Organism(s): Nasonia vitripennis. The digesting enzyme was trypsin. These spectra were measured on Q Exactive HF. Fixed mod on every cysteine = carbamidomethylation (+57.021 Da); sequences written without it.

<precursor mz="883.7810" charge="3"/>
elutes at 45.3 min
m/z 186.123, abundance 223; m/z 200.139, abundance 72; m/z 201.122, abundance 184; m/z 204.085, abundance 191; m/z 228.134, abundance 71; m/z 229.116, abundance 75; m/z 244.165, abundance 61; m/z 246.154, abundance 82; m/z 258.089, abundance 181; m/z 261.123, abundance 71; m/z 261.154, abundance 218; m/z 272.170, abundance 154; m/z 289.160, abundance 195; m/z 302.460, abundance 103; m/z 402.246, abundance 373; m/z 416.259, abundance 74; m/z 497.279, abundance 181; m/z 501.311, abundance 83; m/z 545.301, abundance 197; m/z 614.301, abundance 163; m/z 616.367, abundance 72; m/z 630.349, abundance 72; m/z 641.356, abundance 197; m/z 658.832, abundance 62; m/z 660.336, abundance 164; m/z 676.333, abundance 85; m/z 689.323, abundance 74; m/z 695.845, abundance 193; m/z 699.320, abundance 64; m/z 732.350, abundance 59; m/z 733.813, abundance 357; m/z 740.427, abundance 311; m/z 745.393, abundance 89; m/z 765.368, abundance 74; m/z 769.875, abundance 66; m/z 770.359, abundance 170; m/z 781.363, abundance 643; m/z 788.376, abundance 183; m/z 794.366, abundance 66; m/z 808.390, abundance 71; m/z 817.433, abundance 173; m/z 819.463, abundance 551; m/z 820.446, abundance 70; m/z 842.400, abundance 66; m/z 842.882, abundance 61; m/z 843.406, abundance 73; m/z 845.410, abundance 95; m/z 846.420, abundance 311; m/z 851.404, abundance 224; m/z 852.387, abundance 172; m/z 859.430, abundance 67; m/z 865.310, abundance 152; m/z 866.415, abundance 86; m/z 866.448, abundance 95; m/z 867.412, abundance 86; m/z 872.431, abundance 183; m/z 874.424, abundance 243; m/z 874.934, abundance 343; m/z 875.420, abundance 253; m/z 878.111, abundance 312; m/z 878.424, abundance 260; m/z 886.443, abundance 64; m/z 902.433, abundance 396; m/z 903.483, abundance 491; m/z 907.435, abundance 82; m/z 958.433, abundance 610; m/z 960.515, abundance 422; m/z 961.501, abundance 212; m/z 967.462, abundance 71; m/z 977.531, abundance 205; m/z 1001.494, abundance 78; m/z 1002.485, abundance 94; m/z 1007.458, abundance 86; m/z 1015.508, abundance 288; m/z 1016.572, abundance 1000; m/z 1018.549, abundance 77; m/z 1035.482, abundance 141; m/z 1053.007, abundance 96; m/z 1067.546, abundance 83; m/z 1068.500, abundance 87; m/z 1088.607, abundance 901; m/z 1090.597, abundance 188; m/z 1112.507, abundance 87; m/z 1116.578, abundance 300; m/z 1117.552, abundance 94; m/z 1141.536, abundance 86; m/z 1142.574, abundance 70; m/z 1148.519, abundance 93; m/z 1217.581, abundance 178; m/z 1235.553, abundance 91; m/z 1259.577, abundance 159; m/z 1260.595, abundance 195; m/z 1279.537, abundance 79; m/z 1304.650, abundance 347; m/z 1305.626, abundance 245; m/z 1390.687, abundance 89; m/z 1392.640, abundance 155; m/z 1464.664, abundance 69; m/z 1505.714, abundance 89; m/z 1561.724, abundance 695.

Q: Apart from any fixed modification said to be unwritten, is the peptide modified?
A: No.

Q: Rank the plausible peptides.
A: RLIEEVYGKPCSTTLNQDEAVAR
Confidence: confident

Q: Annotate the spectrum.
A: 246.154 y2, 416.259 y4, 545.301 y5, 641.356 b5, 660.336 y6, 740.427 b6, 781.363 y14++, 788.376 y7, 845.410 y15++, 878.111 prec-NH3+++, 902.433 y8, 903.483 b7, 960.515 b8, 1015.508 y9, 1053.007 b18++, 1088.607 b9, 1116.578 y10, 1117.552 b19++, 1304.650 y12, 1464.664 y13, 1561.724 y14

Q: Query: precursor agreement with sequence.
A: The theoretical value, m/z 883.7815, yields a relative error of -0.6 ppm.

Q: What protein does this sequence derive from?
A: 97 kDa heat shock protein (A0A7M7H8Q3), residues 355 to 377; it is shared, with other genes numbering 1.

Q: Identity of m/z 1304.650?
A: m/z 1304.650 = y12; the last 12 residues (STTLNQDEAVAR), charge 1+.

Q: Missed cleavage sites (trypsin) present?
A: Missed cleavage count: 1; located after R1.